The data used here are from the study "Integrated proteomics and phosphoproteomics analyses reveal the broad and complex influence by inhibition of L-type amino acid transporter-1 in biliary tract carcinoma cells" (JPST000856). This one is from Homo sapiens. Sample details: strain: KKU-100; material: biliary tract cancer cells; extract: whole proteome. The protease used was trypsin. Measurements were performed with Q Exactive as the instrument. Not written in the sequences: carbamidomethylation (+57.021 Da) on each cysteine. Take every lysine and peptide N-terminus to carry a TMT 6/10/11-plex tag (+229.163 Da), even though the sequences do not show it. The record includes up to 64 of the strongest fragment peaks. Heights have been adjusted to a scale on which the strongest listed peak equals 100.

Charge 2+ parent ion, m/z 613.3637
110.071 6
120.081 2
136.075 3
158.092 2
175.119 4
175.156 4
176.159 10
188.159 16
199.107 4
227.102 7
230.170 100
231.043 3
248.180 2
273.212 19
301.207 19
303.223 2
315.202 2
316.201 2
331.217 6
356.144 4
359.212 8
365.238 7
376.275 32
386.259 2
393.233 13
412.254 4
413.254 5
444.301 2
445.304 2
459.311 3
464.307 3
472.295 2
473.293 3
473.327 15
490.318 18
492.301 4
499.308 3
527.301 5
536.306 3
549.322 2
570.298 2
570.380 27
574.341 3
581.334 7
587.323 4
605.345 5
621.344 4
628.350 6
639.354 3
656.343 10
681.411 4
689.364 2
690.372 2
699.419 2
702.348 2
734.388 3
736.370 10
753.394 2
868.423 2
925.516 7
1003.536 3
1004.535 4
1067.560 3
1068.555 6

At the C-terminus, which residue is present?
Lysine, K.

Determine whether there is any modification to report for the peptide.
None to report.

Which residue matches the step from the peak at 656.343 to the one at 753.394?
Observed difference: 97.051. Matching residue: proline (P). Residue mass: 97.053.

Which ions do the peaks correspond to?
[(376.275, "y1 +K"), (473.327, "y2 +P"), (570.380, "y3 +P"), (699.419, "y4 +E"), (925.516, "y6 +PE"), (301.207, "b1 +A"), (527.301, "b3 +PE"), (656.343, "b4 +E"), (753.394, "b5 +P"), (681.411, "y4-H2O"), (273.212, "a1"), (499.308, "a3"), (628.350, "a4"), (356.144, "int(PEE)"), (230.170, "intact tag")]

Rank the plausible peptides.
- APEEPPK 0.98

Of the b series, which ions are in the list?
b1, b3, b4 and b5.

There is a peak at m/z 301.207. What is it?
Peak m/z 301.207 -> b1: the first residue (A), charge 1+.

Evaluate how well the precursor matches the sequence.
Against the calculated m/z of 613.3633, the error is +0.7 ppm.

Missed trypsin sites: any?
It has none.